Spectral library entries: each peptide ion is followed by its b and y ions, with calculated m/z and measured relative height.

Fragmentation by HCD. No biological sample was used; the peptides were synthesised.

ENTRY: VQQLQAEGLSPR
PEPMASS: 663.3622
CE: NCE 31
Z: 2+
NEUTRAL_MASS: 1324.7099
175.119/50 [y1+]|228.134/63 [b2+]|272.172/31 [y2+]|356.193/16 [b3+]|
359.204/34 [y3+]|469.277/15 [b4+]|472.288/6 [y4+]|529.309/44 [y5+]|
658.352/47 [y6+]|729.389/71 [y7+]|857.448/100 [y8+]|970.532/76 [y9+]|
1098.590/26 [y10+]
//

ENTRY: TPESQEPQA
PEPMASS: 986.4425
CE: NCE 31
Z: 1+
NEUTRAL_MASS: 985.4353
199.108/22 [b2+]|218.114/10 [y2+]|315.166/96 [y3+]|328.150/20 [b3+]|
415.182/12 [b4+]|543.241/29 [b5+]|672.284/100 [b6+]|769.336/7 [b7+]
//

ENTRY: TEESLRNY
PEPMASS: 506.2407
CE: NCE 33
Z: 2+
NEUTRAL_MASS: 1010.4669
182.081/5 [y1+]|231.098/39 [b2+]|296.124/2 [y2+]|360.140/3 [b3+]|
452.225/10 [y3+]|565.309/10 [y4+]|652.341/45 [y5+]|716.357/3 [b6+]|
781.384/100 [y6+]|830.400/2 [b7+]|910.427/13 [y7+]
//

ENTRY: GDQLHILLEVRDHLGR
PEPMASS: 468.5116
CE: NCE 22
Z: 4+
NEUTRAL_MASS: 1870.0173
173.056/29 [b2+]|232.140/3 [y2+]|241.645/2 [y4++]|284.831/8 [y7+++]|
301.114/11 [b3+]|332.674/2 [b6++]|345.224/2 [y3+]|365.540/7 [y9+++]|
389.216/9 [b7++]|403.235/5 [y10+++]|426.744/21 [y7++]|440.930/7 [y11+++]|
445.758/9 [b8++]|486.616/37 [y12+++]|491.265/43 [y8++]|509.607/5 [b13+++]|
510.280/2 [b9++]|524.311/71 [y13+++]|547.807/68 [y9++]|551.257/5 [b5+]|
559.814/3 [b10++]|566.997/100 [y14+++]|604.349/19 [y10++]|605.339/13 [y15+++]|
660.891/12 [y11++]|664.341/9 [b6+]|729.420/8 [y12++]|763.907/5 [b13++]|
777.425/11 [b7+]|1019.552/2 [b9+]
//

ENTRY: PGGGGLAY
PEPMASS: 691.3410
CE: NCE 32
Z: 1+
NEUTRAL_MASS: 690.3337
155.081/10 [b2+]|182.081/6 [y1+]|212.103/20 [b3+]|253.118/9 [y2+]|
269.124/33 [b4+]|326.146/79 [b5+]|439.230/100 [b6+]|510.267/65 [b7+]|
537.267/2 [y6+]|594.288/4 [y7+]
//

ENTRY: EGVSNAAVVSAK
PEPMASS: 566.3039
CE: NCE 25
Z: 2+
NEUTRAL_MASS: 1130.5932
147.113/9 [y1+]|187.071/48 [b2+]|218.150/12 [y2+]|286.140/32 [b3+]|
305.182/75 [y3+]|373.172/7 [b4+]|380.222/3 [y8++]|404.250/61 [y4+]|
423.738/17 [y9++]|473.272/13 [y10++]|487.215/4 [b5+]|501.783/3 [y11++]|
503.319/47 [y5+]|558.252/4 [b6+]|574.356/90 [y6+]|629.289/2 [b7+]|
645.393/77 [y7+]|728.357/3 [b8+]|759.436/48 [y8+]|827.426/3 [b9+]|
846.468/100 [y9+]|945.536/6 [y10+]|1002.558/3 [y11+]
//

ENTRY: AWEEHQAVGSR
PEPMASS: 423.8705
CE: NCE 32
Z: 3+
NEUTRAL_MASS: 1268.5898
175.119/17 [y1+]|209.624/2 [y4++]|258.124/31 [b2+]|262.151/5 [y2+]|
319.172/66 [y3+]|377.701/87 [y7++]|391.167/1 [b6++]|418.241/48 [y4+]|
442.223/12 [y8++]|489.278/100 [y5+]|506.744/36 [y9++]|599.784/16 [y10++]|
617.337/95 [y6+]|653.268/1 [b5+]|754.395/22 [y7+]|781.326/3 [b6+]|
852.363/2 [b7+]|883.438/9 [y8+]|1012.481/4 [y9+]
//

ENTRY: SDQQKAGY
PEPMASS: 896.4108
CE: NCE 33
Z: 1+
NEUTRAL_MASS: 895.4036
182.081/13 [y1+]|203.066/26 [b2+]|331.125/74 [b3+]|438.235/100 [y4+]|
459.183/65 [b4+]|587.278/25 [b5+]|658.315/100 [b6+]|694.352/17 [y6+]|
715.337/32 [b7+]
//

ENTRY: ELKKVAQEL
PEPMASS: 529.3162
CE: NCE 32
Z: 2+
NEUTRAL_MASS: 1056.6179
132.102/33 [y1+]|243.134/100 [b2+]|261.145/12 [y2+]|389.203/8 [y3+]|
399.248/8 [b7++]|408.253/13 [y7++]|460.240/4 [y4+]|463.769/22 [b8++]|
464.795/15 [y8++]|499.324/6 [b4+]|598.392/11 [b5+]|669.429/14 [b6+]|
687.404/28 [y6+]|797.488/18 [b7+]|815.499/48 [y7+]|926.531/8 [b8+]
//